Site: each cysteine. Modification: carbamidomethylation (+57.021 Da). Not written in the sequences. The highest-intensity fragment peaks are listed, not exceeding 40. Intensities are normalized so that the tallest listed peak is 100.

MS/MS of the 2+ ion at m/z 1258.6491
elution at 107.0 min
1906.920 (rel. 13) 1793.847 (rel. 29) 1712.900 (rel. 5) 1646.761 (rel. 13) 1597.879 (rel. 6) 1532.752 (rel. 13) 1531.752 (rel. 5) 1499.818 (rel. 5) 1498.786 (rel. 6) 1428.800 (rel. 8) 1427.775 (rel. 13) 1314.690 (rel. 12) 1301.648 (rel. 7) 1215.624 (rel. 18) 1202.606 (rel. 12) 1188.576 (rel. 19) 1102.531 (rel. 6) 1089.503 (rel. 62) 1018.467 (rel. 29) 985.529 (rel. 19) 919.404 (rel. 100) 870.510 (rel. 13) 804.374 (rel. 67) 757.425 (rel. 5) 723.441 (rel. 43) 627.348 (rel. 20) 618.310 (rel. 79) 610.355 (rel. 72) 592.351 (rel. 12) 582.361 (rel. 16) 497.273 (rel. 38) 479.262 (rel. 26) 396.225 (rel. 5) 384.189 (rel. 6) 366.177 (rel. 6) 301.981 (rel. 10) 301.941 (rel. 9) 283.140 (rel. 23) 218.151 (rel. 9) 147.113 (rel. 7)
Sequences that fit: {"IPGGATLIFDTELVAVN[Deamidated]GEPSSEAK": 0.98}
Modifications: deamidation on N17; Molecular formula: C111H178N26O40; Calculated monoisotopic mass: 2515.2694 Da; Mass error: +5.7 ppm; Bonds covered: 15 of 24; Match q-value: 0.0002
Peak identities:
1906.920 (rel. 13)[y(18)] 1793.847 (rel. 29)[y(17)] 1712.900 (rel. 5)[b(17)] 1646.761 (rel. 13)[y(16)] 1597.879 (rel. 6)[b(16)] 1532.752 (rel. 13)[?] 1531.752 (rel. 5)[y(15)] 1499.818 (rel. 5)[?] 1498.786 (rel. 6)[?] 1428.800 (rel. 8)[?] 1427.775 (rel. 13)[b(14)] 1314.690 (rel. 12)[?] 1301.648 (rel. 7)[y(13)] 1215.624 (rel. 18)[b(12)] 1202.606 (rel. 12)[?] 1188.576 (rel. 19)[y(12)] 1102.531 (rel. 6)[?] 1089.503 (rel. 62)[y(11)] 1018.467 (rel. 29)[y(10)] 985.529 (rel. 19)[b(10)] 919.404 (rel. 100)[y(9)] 870.510 (rel. 13)[b(9)] 804.374 (rel. 67)[y(8)] 757.425 (rel. 5)[?] 723.441 (rel. 43)[b(8)] 627.348 (rel. 20)[?] 618.310 (rel. 79)[y(6)] 610.355 (rel. 72)[b(7)] 592.351 (rel. 12)[b(7)-H2O] 582.361 (rel. 16)[a(7)] 497.273 (rel. 38)[b(6)] 479.262 (rel. 26)[b(6)-H2O] 396.225 (rel. 5)[b(5)] 384.189 (rel. 6)[internal PGGAT] 366.177 (rel. 6)[?] 301.981 (rel. 10)[?] 301.941 (rel. 9)[?] 283.140 (rel. 23)[internal PGGA] 218.151 (rel. 9)[y(2)] 147.113 (rel. 7)[y(1)]

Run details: The sample analysed here came from Arabidopsis thaliana. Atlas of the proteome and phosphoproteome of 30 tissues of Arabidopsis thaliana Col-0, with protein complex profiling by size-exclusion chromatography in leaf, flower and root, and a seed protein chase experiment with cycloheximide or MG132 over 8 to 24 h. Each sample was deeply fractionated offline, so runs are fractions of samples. Conditions of this sample: strain: Columbia-0; genotype: wild type. Protein digestion was performed with trypsin. The measurements used Q Exactive HF as the mass spectrometer and HCD for fragmentation.